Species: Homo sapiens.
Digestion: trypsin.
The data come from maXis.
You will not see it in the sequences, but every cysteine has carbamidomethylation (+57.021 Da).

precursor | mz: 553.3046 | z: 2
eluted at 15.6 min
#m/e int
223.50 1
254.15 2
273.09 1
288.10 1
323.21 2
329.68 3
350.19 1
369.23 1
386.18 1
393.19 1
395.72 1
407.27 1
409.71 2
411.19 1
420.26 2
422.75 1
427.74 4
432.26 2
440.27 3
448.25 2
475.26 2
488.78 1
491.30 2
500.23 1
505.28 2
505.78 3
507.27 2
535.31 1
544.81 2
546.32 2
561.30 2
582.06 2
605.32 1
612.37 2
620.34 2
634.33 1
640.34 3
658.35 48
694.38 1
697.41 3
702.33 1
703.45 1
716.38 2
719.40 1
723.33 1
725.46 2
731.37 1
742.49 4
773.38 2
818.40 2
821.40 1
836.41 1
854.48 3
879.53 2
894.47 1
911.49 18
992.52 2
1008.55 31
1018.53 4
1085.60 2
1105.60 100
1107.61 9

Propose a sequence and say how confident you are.
PPGPVPEGSIR (99%)

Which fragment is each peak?
432.26 (y4), 561.30 (y5), 658.35 (y6), 329.68 (y6^2), 854.48 (y8), 427.74 (y8^2), 911.49 (y9), 1008.55 (y10), 448.25 (b5), 731.37 (b8), 818.40 (b9), 640.34 (y6-18), 894.47 (y9-17), 420.26 (a5), 1105.60 (precursor)

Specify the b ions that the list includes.
b5, b8 and b9.

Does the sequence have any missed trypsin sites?
The peptide contains none.